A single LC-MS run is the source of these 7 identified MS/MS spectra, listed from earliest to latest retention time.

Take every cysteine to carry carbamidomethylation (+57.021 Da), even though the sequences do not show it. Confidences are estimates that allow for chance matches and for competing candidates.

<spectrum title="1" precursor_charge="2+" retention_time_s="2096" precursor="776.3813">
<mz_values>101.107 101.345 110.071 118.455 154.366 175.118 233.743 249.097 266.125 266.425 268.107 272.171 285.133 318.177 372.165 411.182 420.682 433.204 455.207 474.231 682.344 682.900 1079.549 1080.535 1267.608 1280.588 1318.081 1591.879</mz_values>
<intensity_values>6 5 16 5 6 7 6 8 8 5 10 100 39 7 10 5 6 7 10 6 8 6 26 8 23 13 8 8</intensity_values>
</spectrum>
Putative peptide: FHSTPASAAPTPDPR
Est. probability: 0.90
Other possibilities: -
Formula: C68H102N20O22
Theoretical neutral mass: 1550.7478 Da
Matched intensity: 62%
From protein: 4Fe-4S ferredoxin-type domain-containing protein (AXG93_496s1130, A0A176VQ89)
Specificity: one end was not made by the enzyme
Peak assignments: 175.118 is y1, 272.171 is y2, 682.344 is y6, 1079.549 is y11, 285.133 is b2, 372.165 is b3, 1280.588 is b13, 455.207 is b4-H2O, 110.071 is imm H

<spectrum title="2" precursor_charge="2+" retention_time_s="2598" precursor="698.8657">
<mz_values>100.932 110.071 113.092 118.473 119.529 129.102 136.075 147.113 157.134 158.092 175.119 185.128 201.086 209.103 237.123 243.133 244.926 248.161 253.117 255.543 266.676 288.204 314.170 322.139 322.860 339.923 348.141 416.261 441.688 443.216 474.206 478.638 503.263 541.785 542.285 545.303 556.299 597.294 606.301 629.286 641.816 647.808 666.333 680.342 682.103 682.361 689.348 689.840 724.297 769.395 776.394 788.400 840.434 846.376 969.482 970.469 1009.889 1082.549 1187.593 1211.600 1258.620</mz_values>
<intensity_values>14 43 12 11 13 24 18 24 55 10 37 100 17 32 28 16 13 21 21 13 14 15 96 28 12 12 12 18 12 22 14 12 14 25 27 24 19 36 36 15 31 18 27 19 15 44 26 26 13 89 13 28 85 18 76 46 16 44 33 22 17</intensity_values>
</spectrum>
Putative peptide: LAELEASHEQLR as its M+1 isotope
Est. probability: 0.99
Other possibilities: -
Formula: C59H98N18O21
Theoretical neutral mass: 1394.7154 Da
Matched intensity: 61%
Peak assignments: 175.119 is y1, 288.204 is y2, 416.261 is y3, 545.303 is y4, 682.361 is y5, 769.395 is y6, 840.434 is y7, 969.482 is y8, 1082.549 is y9, 541.785 is y9^2, 1211.600 is y10, 606.301 is y10^2, 641.816 is y11^2, 185.128 is b2, 314.170 is b3, 556.299 is b5, 158.092 is y1-NH3, 597.294 is y10-H2O^2, 157.134 is a2, 689.348 is p-H2O^2, 689.840 is p-NH3^2, 201.086 is internal AE, 243.133 is internal EL, 443.216 is internal AELE, 110.071 is imm H, 542.285 is y9^2 M+1

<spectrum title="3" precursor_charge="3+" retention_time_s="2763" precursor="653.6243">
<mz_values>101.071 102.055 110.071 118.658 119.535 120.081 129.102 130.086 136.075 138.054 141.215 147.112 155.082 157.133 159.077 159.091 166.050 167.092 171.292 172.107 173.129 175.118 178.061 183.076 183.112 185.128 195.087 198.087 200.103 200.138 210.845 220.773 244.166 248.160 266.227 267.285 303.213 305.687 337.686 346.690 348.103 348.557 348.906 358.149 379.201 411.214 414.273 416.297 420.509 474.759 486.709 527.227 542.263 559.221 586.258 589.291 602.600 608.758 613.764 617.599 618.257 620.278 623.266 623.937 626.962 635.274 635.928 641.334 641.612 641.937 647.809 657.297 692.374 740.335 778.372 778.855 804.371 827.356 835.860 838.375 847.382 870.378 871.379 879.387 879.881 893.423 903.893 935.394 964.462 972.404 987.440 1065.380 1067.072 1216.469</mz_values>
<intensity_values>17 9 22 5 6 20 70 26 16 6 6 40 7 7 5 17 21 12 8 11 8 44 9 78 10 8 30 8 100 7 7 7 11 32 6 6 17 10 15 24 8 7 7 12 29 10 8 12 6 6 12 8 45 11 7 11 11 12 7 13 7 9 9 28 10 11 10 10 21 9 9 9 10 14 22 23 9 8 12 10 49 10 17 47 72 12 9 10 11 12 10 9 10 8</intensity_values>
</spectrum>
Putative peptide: AQSDNM(ox)SDKWHVYMTK as its M+2 isotope
Est. probability: 0.90
Other possibilities: AQSDN(deam)M(ox)SDKWHVYMTK as its M+1 isotope - 0.10
Formula: C83H125N23O28S2
Theoretical neutral mass: 1955.8506 Da
Matched intensity: 47%
Peak assignments, taking the likeliest candidate: 147.112 is y1, 248.160 is y2, 379.201 is y3, 542.263 is y4, 641.334 is y5, 964.462 is y7, 647.809 is y10^2, 835.860 is y13^2, 879.387 is y14^2, 200.103 is b2, 129.102 is y1-H2O, 130.086 is y1-NH3, 827.356 is y13-NH3^2, 847.382 is y14-CH4SO^2, 870.378 is y14-H2O^2, 183.076 is b2-NH3, 172.107 is a2, 101.071 is imm Q, 110.071 is imm H, 136.075 is imm Y, 159.091 is imm W, 879.881 is y14^2 M+1

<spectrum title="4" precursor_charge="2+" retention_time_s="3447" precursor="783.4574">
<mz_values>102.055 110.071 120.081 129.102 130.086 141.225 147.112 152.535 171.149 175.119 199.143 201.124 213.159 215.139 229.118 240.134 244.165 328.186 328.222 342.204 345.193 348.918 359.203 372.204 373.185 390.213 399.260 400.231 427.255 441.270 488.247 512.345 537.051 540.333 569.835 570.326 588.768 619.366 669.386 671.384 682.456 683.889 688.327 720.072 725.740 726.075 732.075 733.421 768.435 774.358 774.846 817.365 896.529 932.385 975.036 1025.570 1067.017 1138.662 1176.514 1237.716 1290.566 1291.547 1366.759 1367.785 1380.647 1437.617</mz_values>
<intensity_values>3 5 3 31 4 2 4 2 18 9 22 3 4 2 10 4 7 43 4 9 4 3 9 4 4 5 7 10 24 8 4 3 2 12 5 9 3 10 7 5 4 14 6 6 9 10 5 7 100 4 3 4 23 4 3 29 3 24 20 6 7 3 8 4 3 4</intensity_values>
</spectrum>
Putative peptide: VVEVLEKPGTLPQR as its M+1 isotope
Est. probability: 0.99
Other possibilities: -
Formula: C70H121N19O21
Theoretical neutral mass: 1563.8984 Da
Matched intensity: 66%
From protein: Auxin transport protein BIG (AXG93_4324s1370, A0A176VZX8)
Peak assignments: 175.119 is y1, 400.231 is y3, 671.384 is y6, 768.435 is y7, 896.529 is y8, 1025.570 is y9, 1138.662 is y10, 569.835 is y10^2, 1237.716 is y11, 619.366 is y11^2, 1366.759 is y12, 683.889 is y12^2, 733.421 is y13^2, 199.143 is b2, 328.186 is b3, 427.255 is b4, 540.333 is b5, 669.386 is b6, 171.149 is a2, 399.260 is a4, 512.345 is a5, 201.124 is internal VE-CO, 213.159 is internal VL, 215.139 is internal TL, 229.118 is internal VE, 342.204 is internal EVL, 441.270 is internal VEVL, 102.055 is imm E

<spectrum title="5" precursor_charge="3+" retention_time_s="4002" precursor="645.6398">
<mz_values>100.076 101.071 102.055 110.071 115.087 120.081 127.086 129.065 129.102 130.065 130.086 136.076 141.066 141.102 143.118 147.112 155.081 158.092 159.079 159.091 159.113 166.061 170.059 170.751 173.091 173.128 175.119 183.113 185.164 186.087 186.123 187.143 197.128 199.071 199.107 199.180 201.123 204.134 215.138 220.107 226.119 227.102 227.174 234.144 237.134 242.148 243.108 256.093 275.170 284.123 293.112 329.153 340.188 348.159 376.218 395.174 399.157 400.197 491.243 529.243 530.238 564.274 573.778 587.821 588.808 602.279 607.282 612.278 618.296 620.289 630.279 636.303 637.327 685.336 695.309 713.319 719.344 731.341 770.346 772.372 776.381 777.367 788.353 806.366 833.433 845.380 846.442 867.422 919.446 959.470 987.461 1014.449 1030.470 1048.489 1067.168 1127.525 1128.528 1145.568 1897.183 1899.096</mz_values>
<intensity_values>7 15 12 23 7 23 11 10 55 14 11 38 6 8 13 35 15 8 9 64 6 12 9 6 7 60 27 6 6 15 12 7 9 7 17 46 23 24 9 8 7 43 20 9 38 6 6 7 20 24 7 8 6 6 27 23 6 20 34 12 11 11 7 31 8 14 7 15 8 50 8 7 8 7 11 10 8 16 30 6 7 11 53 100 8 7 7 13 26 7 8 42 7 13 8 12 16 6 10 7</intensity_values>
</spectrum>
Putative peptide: VHYETTGPEIWEDTAGK as its M+2 isotope
Est. probability: 0.99
Other possibilities: -
Formula: C86H125N21O30
Theoretical neutral mass: 1931.8901 Da
Matched intensity: 61%
From protein: Tryptophan synthase beta chain-like PALP domain-containing protein (AXG93_2543s1100, A0A176VML6)
Peak assignments: 147.112 is y1, 204.134 is y2, 275.170 is y3, 376.218 is y4, 491.243 is y5, 620.289 is y6, 806.366 is y7, 919.446 is y8, 1048.489 is y9, 237.134 is b2, 400.197 is b3, 529.243 is b4, 630.279 is b5, 731.341 is b6, 788.353 is b7, 1014.449 is b9, 1127.525 is b10, 564.274 is b10^2, 129.102 is y1-H2O, 130.086 is y1-NH3, 186.123 is y2-H2O, 602.279 is y6-H2O, 395.174 is y7-NH3^2, 1030.470 is y9-H2O, 1128.528 is y10-NH3, 612.278 is b5-H2O, 713.319 is b6-H2O, 770.346 is b7-H2O, 101.071 is internal AG-CO, 127.086 is internal GP-CO, 129.065 is internal AG, 155.081 is internal GP, 173.091 is internal TA, 199.107 is internal PE-CO, 227.102 is internal PE, 284.123 is internal GPE, 293.112 is internal YE, 340.188 is internal PEI, 102.055 is imm E, 110.071 is imm H, 136.076 is imm Y, 159.091 is imm W

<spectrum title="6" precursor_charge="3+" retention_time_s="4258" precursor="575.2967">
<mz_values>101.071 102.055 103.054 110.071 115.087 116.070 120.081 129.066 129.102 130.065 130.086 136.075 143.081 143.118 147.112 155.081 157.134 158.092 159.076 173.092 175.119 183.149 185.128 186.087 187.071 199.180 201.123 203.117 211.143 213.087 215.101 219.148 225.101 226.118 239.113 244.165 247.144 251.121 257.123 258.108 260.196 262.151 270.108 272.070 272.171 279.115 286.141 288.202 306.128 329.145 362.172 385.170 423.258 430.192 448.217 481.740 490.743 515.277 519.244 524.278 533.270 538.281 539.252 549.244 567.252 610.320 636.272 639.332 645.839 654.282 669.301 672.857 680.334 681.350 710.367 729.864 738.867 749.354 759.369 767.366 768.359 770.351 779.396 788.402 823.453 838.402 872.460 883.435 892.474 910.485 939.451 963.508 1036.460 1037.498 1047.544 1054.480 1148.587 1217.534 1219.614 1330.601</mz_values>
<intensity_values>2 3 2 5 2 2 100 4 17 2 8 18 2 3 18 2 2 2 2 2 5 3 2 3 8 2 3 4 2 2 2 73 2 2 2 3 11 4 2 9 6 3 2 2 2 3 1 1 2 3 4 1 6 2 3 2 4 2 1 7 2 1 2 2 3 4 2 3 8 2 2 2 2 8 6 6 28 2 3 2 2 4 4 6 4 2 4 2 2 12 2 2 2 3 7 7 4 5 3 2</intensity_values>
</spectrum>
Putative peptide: FVDAAATHSIATDYIK as its M+1 isotope
Est. probability: 0.99
Other possibilities: -
Formula: C78H119N19O25
Theoretical neutral mass: 1721.8625 Da
Matched intensity: 75%
From protein: C2 DOCK-type domain-containing protein (AXG93_4542s1580, A0A176W0N7)
Peak assignments: 147.112 is y1, 260.196 is y2, 423.258 is y3, 538.281 is y4, 639.332 is y5, 710.367 is y6, 823.453 is y7, 910.485 is y8, 1047.544 is y9, 524.278 is y9^2, 1148.587 is y10, 1219.614 is y11, 610.320 is y11^2, 645.839 is y12^2, 681.350 is y13^2, 738.867 is y14^2, 788.402 is y15^2, 247.144 is b2, 362.172 is b3, 129.102 is y1-H2O, 130.086 is y1-NH3, 892.474 is y8-H2O, 515.277 is y9-H2O^2, 729.864 is y14-H2O^2, 779.396 is y15-H2O^2, 219.148 is a2, 115.087 is internal AA-CO, 143.081 is internal AA, 155.081 is internal AT-H2O, 157.134 is internal IA-CO, 159.076 is internal DA-CO, 173.092 is internal AT, 185.128 is internal IA, 187.071 is internal DA, 201.123 is internal SI, 215.101 is internal VD, 239.113 is internal TH, 258.108 is internal DAA, 286.141 is internal VDA, 329.145 is internal DAAA, 110.071 is imm H, 120.081 is imm F, 136.075 is imm Y

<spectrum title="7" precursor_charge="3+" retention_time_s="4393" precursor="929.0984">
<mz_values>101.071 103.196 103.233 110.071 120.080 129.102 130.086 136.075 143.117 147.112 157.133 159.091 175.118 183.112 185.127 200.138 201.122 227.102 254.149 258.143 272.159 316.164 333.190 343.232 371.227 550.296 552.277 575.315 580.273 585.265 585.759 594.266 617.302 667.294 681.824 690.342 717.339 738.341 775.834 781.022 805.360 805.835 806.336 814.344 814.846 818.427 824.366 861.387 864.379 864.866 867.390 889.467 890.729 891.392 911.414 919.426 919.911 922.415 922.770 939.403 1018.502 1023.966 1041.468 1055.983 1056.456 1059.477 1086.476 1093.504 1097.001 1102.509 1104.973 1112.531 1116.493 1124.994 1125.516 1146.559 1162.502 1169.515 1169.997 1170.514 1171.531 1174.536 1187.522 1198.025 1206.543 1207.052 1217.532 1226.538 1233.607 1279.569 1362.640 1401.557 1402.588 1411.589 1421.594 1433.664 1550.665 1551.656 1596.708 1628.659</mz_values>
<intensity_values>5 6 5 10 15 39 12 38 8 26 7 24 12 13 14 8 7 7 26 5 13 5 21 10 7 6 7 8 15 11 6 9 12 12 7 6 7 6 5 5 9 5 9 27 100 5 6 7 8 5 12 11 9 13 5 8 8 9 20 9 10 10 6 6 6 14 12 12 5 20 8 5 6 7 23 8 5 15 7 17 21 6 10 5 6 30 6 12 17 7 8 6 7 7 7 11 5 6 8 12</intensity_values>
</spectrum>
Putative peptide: IAEEHSASNFTYAESQEAKDELWK as its M+2 isotope
Est. probability: 0.99
Other possibilities: -
Formula: C122H179N31O44
Theoretical neutral mass: 2782.2722 Da
Matched intensity: 51%
From protein: D-lactate dehydrogenase (cytochrome) (AXG93_4295s1800, A0A176WBB8)
Peak assignments: 147.112 is y1, 333.190 is y2, 575.315 is y4, 690.342 is y5, 818.427 is y6, 889.467 is y7, 1018.502 is y8, 1146.559 is y9, 1233.607 is y10, 617.302 is y10^2, 1362.640 is y11, 681.824 is y11^2, 1433.664 is y12, 717.339 is y12^2, 1102.509 is y19^2, 890.729 is y23^3, 185.127 is b2, 580.273 is b5, 667.294 is b6, 738.341 is b7, 939.403 is b9, 1086.476 is b10, 1187.522 is b11, 594.266 is b11^2, 1421.594 is b13, 1550.665 is b14, 775.834 is b14^2, 1104.973 is b20^2, 1169.515 is b21^2, 129.102 is y1-H2O, 130.086 is y1-NH3, 316.164 is y2-NH3, 1093.504 is y19-H2O^2, 1162.502 is y20-NH3^2, 1226.538 is y21-H2O^2, 1170.514 is b11-NH3, 585.265 is b11-H2O^2, 585.759 is b11-NH3^2, 1217.532 is b22-NH3^2, 157.133 is a2, 552.277 is a5, 911.414 is a9, 922.415 is p-H2O^3, 922.770 is p-NH3^3, 200.138 is internal AK, 101.071 is imm Q, 110.071 is imm H, 120.080 is imm F, 136.075 is imm Y, 159.091 is imm W, 1551.656 is b14 M+1

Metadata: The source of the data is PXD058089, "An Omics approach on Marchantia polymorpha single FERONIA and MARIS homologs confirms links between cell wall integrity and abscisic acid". Derived from Marchantia polymorpha. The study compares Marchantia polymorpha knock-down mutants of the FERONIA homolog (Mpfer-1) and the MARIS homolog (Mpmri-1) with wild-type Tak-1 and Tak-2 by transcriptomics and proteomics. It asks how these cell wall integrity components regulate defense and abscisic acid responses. The proteins had been digested by trypsin. Acquisition: HCD on Q Exactive Plus.